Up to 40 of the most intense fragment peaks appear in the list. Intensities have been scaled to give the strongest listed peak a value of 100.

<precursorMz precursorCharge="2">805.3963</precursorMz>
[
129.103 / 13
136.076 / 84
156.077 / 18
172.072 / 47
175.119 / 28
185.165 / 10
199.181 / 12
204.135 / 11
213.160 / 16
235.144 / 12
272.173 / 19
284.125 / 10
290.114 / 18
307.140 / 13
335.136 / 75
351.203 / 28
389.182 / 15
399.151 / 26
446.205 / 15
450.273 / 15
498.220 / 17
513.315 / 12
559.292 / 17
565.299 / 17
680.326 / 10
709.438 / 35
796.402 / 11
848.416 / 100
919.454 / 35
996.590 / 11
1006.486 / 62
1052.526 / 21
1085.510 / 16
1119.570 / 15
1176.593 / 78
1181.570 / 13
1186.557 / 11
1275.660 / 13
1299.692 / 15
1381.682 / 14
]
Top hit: GNYVGLSAPADDVFGK (prob. 0.99)
Mods: none; Backbone bonds with an ion: 12 of 15; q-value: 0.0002; Protein's organism: Streptomyces rimosus; Observed mass: 1608.778 Da
Assignments: 204.135 is y2, 351.203 is y3, 450.273 is y4, 565.299 is y5, 680.326 is y6, 848.416 is y8, 919.454 is y9, 1006.486 is y10, 1119.570 is y11, 1176.593 is y12, 1275.660 is y13, 172.072 is b2, 335.136 is b3, 129.103 is y1-H2O, 307.140 is a3, 284.125 is PAD internal, 399.151 is PADD internal, 498.220 is PADDV internal, 136.076 is imm. Y

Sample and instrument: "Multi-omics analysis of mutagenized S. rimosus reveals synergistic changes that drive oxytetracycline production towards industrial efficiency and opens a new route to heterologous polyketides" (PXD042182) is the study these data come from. Taxon: Streptomyces rimosus subsp. rimosus. Recorded for this sample: material: cells. The proteins underwent trypsin digestion. Mass spectrometer used: Q Exactive HF. These are deconvoluted peaks, so an ion of higher charge, the precursor included, can appear at its 1+ m/z.